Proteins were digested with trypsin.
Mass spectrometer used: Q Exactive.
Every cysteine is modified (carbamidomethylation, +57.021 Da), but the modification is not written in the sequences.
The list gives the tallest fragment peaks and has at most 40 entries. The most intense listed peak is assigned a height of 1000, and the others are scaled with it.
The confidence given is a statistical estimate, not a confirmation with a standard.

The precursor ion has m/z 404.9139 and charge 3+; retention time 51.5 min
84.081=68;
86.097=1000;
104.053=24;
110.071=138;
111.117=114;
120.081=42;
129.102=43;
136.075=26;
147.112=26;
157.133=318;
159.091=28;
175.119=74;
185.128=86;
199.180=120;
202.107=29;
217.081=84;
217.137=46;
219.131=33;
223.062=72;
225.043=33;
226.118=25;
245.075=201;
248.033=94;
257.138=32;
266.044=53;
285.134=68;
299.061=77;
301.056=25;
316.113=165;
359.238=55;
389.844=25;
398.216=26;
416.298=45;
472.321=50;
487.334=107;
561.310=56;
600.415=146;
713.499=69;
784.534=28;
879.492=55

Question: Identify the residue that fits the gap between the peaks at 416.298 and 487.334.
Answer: With a residue mass of 71.037, alanine (A) matches the gap of 71.036.

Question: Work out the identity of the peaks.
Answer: 147.112 y1, 416.298 y3, 487.334 y4, 600.415 y5, 713.499 y6, 784.534 y7, 185.128 b2, 129.102 y1-H2O, 157.133 a2, 217.081 internal DE-CO, 245.075 internal DE, 316.113 internal DEA, 84.081 imm. K-NH3, 86.097 imm. L/I

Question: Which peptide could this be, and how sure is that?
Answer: ALDEALLAIRK (99%)

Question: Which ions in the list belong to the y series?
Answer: y1, y3, y4, y5, y6 and y7.

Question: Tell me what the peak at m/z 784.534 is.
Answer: m/z 784.534 represents y7, namely the last 7 residues (ALLAIRK), charge 1+.

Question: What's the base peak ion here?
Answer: Ion imm. L/I is the peak at m/z 86.097: the immonium ion of leucine or isoleucine.

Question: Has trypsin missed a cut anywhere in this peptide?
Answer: 1, namely after R10.